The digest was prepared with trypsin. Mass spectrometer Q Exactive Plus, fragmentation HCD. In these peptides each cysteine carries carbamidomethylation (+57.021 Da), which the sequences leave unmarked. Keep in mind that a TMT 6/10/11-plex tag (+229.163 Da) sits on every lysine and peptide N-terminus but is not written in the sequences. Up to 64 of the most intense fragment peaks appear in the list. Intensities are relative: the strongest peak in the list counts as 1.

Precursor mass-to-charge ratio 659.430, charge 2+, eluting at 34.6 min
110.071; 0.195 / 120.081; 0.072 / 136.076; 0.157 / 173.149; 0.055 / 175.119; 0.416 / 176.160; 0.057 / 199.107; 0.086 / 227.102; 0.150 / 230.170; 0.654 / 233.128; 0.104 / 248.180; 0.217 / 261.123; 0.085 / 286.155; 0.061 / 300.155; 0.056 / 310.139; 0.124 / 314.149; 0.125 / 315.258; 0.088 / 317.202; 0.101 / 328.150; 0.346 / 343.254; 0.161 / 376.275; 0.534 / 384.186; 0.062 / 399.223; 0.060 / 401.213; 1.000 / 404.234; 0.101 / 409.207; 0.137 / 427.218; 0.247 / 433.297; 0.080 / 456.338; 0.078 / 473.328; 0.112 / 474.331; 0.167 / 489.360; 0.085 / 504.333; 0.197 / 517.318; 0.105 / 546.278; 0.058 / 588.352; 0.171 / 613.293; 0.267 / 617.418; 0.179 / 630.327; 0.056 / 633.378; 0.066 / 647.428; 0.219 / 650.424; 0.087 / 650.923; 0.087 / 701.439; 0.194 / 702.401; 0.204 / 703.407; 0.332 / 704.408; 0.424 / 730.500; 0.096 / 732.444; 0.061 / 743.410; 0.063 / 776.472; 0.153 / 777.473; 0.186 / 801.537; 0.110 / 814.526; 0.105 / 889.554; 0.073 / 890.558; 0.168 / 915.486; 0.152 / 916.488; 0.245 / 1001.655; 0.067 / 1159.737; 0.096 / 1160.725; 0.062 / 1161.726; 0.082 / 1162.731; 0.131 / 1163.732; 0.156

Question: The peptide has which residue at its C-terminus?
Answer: Residue: lysine (K).

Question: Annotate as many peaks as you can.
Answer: y1 376.275, y2 504.333, y3 617.418, y4 730.500, y5 801.537, y7 1001.655, b1 317.202, b2 404.234, b3 517.318, b4 588.352, b5 701.439, b6 814.526, precursor-H2O^2 650.424, tag ion 230.170, precursor-H2O^2 M+1 650.923

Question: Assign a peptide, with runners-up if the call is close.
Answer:
#1 SSIAIIQK (confidence 99%)

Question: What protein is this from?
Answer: diguanylate cyclase (DQK91_03080, A0A6P1ZML7), residues 104 to 111 (other genes whose proteins hold it: 1).

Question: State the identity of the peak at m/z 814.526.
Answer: Assignment for m/z 814.526: b6, i.e. the first 6 residues (SSIAII), charge 1+.

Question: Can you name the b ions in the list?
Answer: b1, b2, b3, b4, b5 and b6.